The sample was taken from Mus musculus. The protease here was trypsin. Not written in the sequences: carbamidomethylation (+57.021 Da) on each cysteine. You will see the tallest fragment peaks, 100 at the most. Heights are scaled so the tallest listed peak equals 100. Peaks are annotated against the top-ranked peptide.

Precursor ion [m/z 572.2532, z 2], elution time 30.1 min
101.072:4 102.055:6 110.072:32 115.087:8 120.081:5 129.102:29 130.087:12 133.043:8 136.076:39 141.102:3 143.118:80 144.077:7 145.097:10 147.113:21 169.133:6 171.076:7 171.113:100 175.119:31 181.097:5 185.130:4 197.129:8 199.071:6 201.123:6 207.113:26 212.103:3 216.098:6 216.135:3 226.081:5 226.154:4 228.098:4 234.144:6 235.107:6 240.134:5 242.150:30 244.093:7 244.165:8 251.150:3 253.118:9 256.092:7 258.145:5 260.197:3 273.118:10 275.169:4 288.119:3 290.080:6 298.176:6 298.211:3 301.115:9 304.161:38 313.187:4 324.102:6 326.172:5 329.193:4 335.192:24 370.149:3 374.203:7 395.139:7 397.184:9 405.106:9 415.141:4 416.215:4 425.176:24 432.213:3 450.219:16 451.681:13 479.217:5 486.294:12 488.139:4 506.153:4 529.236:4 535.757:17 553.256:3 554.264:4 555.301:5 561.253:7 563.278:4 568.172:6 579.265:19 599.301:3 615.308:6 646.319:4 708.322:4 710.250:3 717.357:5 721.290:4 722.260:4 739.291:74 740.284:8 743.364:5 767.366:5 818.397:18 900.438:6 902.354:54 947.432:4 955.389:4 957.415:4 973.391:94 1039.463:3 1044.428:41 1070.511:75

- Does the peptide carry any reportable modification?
  No modification to report.

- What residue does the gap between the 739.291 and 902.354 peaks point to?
  The match is tyrosine (Y): gap 163.063, residue mass 163.063.

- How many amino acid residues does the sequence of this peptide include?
  It contains 10 residues.

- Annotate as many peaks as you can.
  y1: 147.113
y2: 234.144
y3: 335.192
y4: 450.219
y5: 579.265
y6: 739.291
y6++: 370.149
y7: 902.354
y7++: 451.681
y8: 973.391
y9: 1044.428
b2: 171.113
b3: 242.150
y1-H2O: 129.102
y1-NH3: 130.087
y2-H2O: 216.135
y4-H2O: 432.213
y5-H2O: 561.253
y6-NH3: 722.260
y8-H2O: 955.389
a2: 143.118
AY-CO internal: 207.113
AY internal: 235.107
CE internal: 290.080
YC internal: 324.102
AYC internal: 395.139
CED internal: 405.106
CEDT internal: 506.153
YCED internal: 568.172
imm. E: 102.055
imm. C(cam): 133.043
imm. Y: 136.076

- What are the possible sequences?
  {"VAAYCEDTSK": "99%"}

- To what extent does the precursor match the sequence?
  Calc. m/z 572.2530, error +0.4 ppm.

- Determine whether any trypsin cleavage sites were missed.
  Count: 0.

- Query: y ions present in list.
  y1, y2, y3, y4, y5, y6, y7, y8 and y9.

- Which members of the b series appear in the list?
  b2 and b3.